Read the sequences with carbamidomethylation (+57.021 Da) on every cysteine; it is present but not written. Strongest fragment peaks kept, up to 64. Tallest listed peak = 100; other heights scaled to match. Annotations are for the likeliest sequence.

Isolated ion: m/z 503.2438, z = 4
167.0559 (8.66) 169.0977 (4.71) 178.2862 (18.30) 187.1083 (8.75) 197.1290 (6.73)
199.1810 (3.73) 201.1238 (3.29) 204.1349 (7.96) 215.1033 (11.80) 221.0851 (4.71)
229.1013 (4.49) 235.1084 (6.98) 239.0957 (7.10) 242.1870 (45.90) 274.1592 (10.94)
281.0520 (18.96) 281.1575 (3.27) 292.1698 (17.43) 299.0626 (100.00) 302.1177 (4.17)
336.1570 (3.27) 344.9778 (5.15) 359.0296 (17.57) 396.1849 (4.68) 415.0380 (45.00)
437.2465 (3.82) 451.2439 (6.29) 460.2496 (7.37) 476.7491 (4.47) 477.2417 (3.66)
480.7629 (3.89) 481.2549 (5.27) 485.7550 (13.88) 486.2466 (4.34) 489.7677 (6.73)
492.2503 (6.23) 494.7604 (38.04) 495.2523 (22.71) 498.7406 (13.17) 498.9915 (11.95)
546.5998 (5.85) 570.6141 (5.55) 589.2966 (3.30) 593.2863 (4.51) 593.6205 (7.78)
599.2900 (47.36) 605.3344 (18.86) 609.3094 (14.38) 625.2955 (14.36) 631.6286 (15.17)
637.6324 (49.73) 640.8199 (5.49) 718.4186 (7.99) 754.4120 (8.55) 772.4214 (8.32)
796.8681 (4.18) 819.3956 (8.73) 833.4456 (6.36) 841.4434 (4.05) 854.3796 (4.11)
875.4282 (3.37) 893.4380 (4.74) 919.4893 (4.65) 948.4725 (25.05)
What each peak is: none
Interpretation: unknown
Observed mass: 2008.946 Da

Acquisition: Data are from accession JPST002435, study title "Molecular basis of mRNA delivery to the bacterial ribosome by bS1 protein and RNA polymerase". In terms of species, the sample is from Escherichia coli. Sample conditions: fraction: peptide SEC fraction 10. Protease: trypsin. Instrument: Orbitrap Fusion Lumos; fragmentation: HCD.